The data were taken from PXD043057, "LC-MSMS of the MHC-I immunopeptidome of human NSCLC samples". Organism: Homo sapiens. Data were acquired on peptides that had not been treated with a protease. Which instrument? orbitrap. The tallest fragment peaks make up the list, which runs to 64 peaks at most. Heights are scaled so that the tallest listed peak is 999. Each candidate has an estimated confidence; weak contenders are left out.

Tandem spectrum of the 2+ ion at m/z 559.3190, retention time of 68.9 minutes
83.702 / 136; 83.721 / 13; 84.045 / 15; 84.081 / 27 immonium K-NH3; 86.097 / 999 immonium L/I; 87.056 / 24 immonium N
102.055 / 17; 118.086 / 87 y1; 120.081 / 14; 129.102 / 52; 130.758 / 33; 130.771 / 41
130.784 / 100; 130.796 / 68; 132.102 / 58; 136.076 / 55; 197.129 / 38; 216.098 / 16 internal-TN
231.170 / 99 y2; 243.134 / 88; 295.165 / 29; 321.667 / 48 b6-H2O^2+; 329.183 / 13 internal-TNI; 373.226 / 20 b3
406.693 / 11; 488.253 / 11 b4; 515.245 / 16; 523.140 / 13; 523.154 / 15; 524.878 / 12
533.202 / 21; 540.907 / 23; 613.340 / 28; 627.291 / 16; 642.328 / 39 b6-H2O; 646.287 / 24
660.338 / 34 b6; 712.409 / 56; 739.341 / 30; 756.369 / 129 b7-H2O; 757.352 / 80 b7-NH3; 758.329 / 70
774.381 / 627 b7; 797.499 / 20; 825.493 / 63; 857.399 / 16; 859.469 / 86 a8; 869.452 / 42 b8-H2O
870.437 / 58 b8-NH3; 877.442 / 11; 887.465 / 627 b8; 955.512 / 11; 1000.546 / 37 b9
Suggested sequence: KIMDATNILV - 0.99
Mods: none | Chemical formula: C49H88N12O15S | Precursor mass error: +1.9 ppm | Intensity explained: 72% | Backbone bonds with an ion: 6 of 9 | Protein match: Signal transducer and activator of transcription 3 (STAT3, P40763) | Protein positions: 658-667 | Protein's organism: Homo sapiens | Precursor neutral mass: 1116.623 Da